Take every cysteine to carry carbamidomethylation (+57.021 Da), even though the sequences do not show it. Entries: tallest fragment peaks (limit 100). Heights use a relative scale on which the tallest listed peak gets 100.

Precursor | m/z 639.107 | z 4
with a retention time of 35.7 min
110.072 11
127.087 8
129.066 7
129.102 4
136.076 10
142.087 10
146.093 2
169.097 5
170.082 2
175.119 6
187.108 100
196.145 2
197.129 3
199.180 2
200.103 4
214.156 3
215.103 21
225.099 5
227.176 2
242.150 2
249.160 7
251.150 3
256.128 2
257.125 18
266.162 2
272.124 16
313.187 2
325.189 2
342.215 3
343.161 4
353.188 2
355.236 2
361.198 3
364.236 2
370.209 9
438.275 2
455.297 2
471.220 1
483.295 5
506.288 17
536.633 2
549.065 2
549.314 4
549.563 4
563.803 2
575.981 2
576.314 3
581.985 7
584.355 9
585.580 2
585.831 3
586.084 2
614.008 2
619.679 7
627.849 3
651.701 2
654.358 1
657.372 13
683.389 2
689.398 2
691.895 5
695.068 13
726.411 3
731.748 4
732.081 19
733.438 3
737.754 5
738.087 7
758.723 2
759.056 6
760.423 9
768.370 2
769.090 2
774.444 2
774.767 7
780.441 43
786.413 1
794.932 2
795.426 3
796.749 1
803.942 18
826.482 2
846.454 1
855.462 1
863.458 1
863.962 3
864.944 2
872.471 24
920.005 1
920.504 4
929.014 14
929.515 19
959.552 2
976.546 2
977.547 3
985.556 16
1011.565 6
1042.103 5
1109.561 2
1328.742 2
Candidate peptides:
- DVGAQILLHSHKKDILMHRWR, high
Chemical formula: C114H185N37O28S
Matched peaks: 110.072 immonium H, 129.066 internal GA, 175.119 y1, 187.108 a2, 199.180 internal IL-CO, 200.103 internal AQ, 214.156 internal QI-CO, 215.103 b2, 225.099 internal HS, 227.176 internal IL, 242.150 internal QI, 251.150 internal LH, 257.125 internal GAQ, 266.162 internal HK, 272.124 b3, 313.187 internal AQI, 343.161 b4, 355.236 internal QIL, 361.198 y2, 364.236 internal LLH, 370.209 internal GAQI, 471.220 b5, 506.288 y7++, 563.803 y8++, 581.985 y13+++, 585.580 y19++++, 585.831 y19++++ isotope, 586.084 y19++++ 2nd isotope, 619.679 y14+++, 627.849 y9++, 654.358 y4, 657.372 y15+++, 683.389 y10-NH3++, 691.895 y10++, 695.068 y16+++, 731.748 b19+++, 737.754 y17+++, 738.087 y17+++ isotope, 760.423 y11++, 768.370 y5-NH3, 780.441 y19+++, 794.932 y12-H2O++, 795.426 y12-NH3++, 803.942 y12++, 863.458 y13-H2O++, 863.962 y13-NH3++, 872.471 y13++, 920.005 y14-H2O++, 920.504 y14-NH3++, 929.014 y14++, 929.515 b9-H2O, 976.546 y15-H2O++, 985.556 y15++, 1011.565 y7, 1042.103 y16++, 1109.561 y8-NH3

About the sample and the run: Organism(s): Homo sapiens. Proteolysis was carried out with trypsin. Fragmentation type: HCD.